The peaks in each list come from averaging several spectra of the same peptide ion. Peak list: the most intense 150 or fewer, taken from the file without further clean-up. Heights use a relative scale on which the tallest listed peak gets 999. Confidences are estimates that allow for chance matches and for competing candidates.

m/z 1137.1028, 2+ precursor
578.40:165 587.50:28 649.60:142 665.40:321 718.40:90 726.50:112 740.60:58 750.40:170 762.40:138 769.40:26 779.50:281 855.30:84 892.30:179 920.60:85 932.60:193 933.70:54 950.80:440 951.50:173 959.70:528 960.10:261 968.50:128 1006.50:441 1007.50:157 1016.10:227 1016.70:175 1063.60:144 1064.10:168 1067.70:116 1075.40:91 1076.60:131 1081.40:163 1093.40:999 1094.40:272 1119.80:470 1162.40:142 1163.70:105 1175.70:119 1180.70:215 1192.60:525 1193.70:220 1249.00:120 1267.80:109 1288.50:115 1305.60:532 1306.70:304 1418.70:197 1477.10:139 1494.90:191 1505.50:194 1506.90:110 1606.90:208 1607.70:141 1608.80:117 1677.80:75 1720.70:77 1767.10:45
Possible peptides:
1. EILPTLTSIIVSNLNSSSNDR: secure
Mods: none
Chemical formula: C96H165N27O36
Theoretical neutral mass: 2272.1911 Da
Explained intensity: 66%
Bonds covered: 12 of 20
Labelled peaks:
578.40: y5
665.40: y6
740.60: a7
750.40: b7-H2O
762.40: y7-NH3
779.50: y7
855.30: b8
892.30: y8
950.80: y18-H2O++ or b9-H2O
959.70: y18++
968.50: b9
1006.50: y9
1007.50: y9 iso1
1016.10: y19++
1063.60: b10-H2O or y20-H2O++
1075.40: y10-H2O
1093.40: y10
1094.40: y10 iso1
1180.70: b11
1192.60: y11
1193.70: y11 iso1
1267.80: b12
1305.60: y12
1306.70: y12 iso1
1418.70: y13
1494.90: b14
1606.90: y15
1677.80: b16-H2O

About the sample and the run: The material is from Schizosaccharomyces pombe. For these spectra the fragmentation method was CID. The fragment scans are low resolution (about ±0.5 m/z).